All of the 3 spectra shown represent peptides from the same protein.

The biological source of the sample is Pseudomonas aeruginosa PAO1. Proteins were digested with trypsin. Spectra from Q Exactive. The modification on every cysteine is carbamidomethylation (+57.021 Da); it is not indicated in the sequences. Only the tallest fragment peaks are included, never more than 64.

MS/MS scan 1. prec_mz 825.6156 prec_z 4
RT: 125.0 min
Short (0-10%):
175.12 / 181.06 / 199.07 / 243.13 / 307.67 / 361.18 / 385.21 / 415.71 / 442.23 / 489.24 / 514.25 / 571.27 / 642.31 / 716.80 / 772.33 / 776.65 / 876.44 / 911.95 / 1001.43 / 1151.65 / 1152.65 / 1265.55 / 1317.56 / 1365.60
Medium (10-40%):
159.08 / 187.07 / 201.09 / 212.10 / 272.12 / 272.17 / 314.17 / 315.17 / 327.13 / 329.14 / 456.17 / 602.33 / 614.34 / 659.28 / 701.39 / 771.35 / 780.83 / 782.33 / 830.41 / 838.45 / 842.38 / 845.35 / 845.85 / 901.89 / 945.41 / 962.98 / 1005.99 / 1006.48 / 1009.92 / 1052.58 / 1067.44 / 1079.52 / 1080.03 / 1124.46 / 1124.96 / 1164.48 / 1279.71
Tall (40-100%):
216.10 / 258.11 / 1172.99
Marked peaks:
y1 175.12
y2 272.17
y5 614.34
y5 2+ 307.67
y7 830.41
y7 2+ 415.71
y11 1317.56
y11 2+ 659.28
y12 2+ 716.80
y13 2+ 780.83
y14 2+ 845.35
y15 2+ 901.89
y16 2+ 945.41
y17 2+ 1009.92
y18 2+ 1067.44
y19 2+ 1124.46
y20 2+ 1172.99
y20 3+ 782.33
b2 187.07
b3 258.11
b4 329.14
b5 442.23
b6 571.27
b7 642.31
b8 771.35
b9 842.38
y13-NH3 2+ 772.33
y17-NH3 2+ 1001.43
y20-NH3 2+ 1164.48
a2 159.08
int EA 201.09
int PN 212.10
int LE 243.13
int AEA 272.12
int ALE 314.17
int PND 327.13
int AALE 385.21
int PNDE 456.17
y14 2+ isotope 845.85
y19 2+ isotope 1124.96
Top hit: DAAALEAEALPNDESLEQDEQDDTDGERPR
Match confidence: secure
Competing matches: none found
Likely co-fragmented peptide: SQVFSTADDNQGAVTIHVLQGER, charge 3, m/z 824.74; its peaks: b2 216.10, b3 315.17, y3 361.18, y4 489.24, y5 602.33, y6 701.39, y7 838.45, y9 1052.58, y10 1151.65, y12 1279.71

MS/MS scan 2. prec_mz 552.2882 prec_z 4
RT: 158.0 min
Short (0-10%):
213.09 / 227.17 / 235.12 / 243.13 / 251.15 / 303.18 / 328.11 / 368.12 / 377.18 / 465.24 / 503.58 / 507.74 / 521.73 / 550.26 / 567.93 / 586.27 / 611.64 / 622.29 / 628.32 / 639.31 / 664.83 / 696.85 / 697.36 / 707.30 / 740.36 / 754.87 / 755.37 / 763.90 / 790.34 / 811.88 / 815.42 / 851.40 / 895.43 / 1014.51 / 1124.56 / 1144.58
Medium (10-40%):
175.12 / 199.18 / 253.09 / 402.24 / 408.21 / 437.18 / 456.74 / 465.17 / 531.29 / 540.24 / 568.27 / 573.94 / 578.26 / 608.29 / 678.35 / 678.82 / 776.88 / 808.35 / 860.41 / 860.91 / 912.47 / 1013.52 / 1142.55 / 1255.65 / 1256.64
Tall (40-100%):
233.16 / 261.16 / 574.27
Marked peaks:
y1 175.12
y2 303.18
y3 402.24
y4 531.29
y5 678.35
y6 815.42
y6 2+ 408.21
y7 912.47
y7 2+ 456.74
y8 1013.52
y9 1142.55
y10 1255.65
y10 2+ 628.32
y11 2+ 696.85
y13 2+ 811.88
y14 2+ 860.41
y14 3+ 573.94
y15 3+ 611.64
b2 261.16
y7-NH3 895.43
y9-H2O 1124.56
y14-H2O 2+ 851.40
a2 233.16
int IL-CO 199.18
int PD 213.09
int IL 227.17
int PH 235.12
int LE 243.13
int HL 251.15
int DH 253.09
int PDD 328.11
int DDH 368.12
int PDDH 465.17
int PDDHL 578.26
int PDDHLE 707.30
y14 3+ isotope 574.27
y11 2+ isotope 697.36
y14 2+ isotope 860.91
Top hit: IFILPDDHLETPHFEVQR
Match confidence: secure
Competing matches: none found

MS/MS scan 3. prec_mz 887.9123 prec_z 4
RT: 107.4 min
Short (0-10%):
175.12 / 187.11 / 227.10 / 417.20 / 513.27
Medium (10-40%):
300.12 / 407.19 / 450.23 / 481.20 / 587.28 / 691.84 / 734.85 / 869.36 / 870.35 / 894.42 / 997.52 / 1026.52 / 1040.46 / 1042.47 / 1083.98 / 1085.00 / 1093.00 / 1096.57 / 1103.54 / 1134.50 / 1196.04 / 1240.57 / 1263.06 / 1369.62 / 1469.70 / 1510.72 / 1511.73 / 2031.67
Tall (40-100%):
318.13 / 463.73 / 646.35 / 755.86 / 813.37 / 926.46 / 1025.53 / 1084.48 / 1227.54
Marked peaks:
y1 175.12
y4 450.23
y6 646.35
y10 1103.54
y11 1240.57
y12 1369.62
y13 2+ 734.85
y16 2+ 894.42
y18 2+ 1040.46
y19 2+ 1083.98
y20 2+ 1134.50
b5 587.28
b7 813.37
b7 2+ 407.19
b8 926.46
b8 2+ 463.73
b9 1025.53
b9 2+ 513.27
b10 1096.57
b13 2+ 691.84
b14 1469.70
int VS 187.11
int PE 227.10
int DSP 300.12
y19 2+ isotope 1084.48
Top hit: LRDDSPELVAGQTSYEM[Oxidation]ATVEHEEAQPVSSTR
Match confidence: secure
Competing matches: none found

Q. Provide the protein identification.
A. Ribonuclease E (rne, Q9HZM8).

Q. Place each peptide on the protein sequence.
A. IFILPDDHLETPHFEVQR (467-484), LRDDSPELVAGQTSYEMATVEHEEAQPVSSTR (485-516), DAAALEAEALPNDESLEQDEQDDTDGERPR (730-759).

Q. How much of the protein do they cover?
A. They cover 80 of 1057 residues (8%).